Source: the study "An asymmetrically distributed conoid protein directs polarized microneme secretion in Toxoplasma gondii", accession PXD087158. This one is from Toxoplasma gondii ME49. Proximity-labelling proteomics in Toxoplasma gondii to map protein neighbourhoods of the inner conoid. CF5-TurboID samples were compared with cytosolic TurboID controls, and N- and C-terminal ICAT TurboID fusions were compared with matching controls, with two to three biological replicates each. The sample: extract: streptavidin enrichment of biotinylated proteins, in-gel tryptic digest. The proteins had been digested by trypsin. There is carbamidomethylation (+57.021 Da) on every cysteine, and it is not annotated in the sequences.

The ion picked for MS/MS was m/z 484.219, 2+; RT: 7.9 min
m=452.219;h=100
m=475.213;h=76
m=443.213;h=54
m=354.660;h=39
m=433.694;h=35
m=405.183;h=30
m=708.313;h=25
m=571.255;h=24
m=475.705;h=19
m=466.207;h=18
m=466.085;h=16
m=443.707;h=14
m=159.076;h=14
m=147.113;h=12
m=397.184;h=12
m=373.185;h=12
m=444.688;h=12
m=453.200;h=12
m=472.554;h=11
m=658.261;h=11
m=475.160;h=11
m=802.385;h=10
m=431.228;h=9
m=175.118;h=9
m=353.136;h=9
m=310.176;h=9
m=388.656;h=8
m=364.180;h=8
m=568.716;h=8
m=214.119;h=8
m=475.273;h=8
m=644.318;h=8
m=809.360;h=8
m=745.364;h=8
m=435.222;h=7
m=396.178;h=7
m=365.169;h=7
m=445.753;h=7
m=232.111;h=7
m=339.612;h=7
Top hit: TGTHNM(ox)YK [0.99]
PTMs: oxidation on M6 | Formula: C40H62N12O14S | Monoisotopic mass: 966.4229 Da | Explained intensity: 65% | From protein: 60S ribosomal protein L18a (RPL18A, A0A125YSP5) | Organism: Toxoplasma gondii | Observed mass: 966.423 Da | Order taken from the database: N5-M6
Ions assigned:
452.219  precursor-64^2+
475.213  precursor-18^2+
354.660  y5^2+
433.694  y7^2+
405.183  y6^2+
708.313  y5
571.255  y4
475.705  precursor-17^2+
159.076  b2
147.113  y1
397.184  b4
373.185  y6-64^2+
658.261  b6
802.385  y7-64
310.176  y2
644.318  y5-64
809.360  y6
745.364  y6-64
396.178  y6-18^2+